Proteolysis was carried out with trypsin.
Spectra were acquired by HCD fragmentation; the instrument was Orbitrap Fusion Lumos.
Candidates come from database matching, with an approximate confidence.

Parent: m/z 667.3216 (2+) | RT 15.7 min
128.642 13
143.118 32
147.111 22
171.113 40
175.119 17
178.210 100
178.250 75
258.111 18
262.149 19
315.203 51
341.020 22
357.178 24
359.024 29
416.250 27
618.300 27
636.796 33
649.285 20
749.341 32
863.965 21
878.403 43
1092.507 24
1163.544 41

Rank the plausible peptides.
VAADVEMSDTPAK
Conf.: confident, 99%

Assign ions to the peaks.
143.12,a2
147.11,y1
171.11,b2
258.11,internal AAD
315.20,y3
357.18,b4
416.25,y4
618.30,y6
749.34,y7
878.40,y8
1092.51,y10
1163.54,y11

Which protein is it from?
Uncharacterized protein (I4F81_011210, A0ACC3CEW9, Pyropia yezoensis), residues 2 to 14.

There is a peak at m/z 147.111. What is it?
At m/z 147.111 the ion is y1, which denotes the last residue (K), charge 1+.

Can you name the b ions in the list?
b2 and b4.

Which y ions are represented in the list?
y1, y3, y4, y6, y7, y8, y10 and y11.